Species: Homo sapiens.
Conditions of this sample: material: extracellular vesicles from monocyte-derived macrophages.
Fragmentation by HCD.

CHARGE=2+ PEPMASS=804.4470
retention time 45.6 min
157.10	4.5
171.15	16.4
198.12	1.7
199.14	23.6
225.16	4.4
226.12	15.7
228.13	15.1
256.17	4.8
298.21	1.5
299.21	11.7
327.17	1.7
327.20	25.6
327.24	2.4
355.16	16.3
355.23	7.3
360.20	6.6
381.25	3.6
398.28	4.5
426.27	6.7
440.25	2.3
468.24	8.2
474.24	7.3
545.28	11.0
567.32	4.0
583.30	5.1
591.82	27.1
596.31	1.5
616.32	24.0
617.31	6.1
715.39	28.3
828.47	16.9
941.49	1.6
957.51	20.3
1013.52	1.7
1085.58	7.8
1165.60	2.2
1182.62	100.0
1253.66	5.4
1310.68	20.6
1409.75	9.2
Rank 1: VVVGAPQEIVAANQRG (prob. 99%)
Molecular formula: C69H118N22O22 | Calculated mass: 1606.8791 Da | Backbone bonds with an ion: 12 of 15 | Source protein: Integrin alpha-M (ITGAM, P11215) | Protein's organism: Homo sapiens | Observed mass: 1606.879 Da | Residues whose order the peaks leave open: Q14-G16
Assignments: 360.20 is y3 | 474.24 is y4 | 545.28 is y5 | 616.32 is y6 | 715.39 is y7 | 828.47 is y8 | 957.51 is y9 | 1085.58 is y10 | 1182.62 is y11 | 591.82 is y11^2+ | 1253.66 is y12 | 1310.68 is y13 | 1409.75 is y14 | 199.14 is b2 | 298.21 is b3 | 355.23 is b4 | 426.27 is b5 | 1165.60 is y11-17 | 583.30 is y11-17^2+ | 171.15 is a2 | 327.24 is a4 | 398.28 is a5 | 157.10 is internal VG | 198.12 is internal PQ-28 | 226.12 is internal PQ | 228.13 is internal VGA | 256.17 is internal VVG | 327.20 is internal VVGA | 355.16 is internal PQE | 468.24 is internal PQEI | 567.32 is internal PQEIV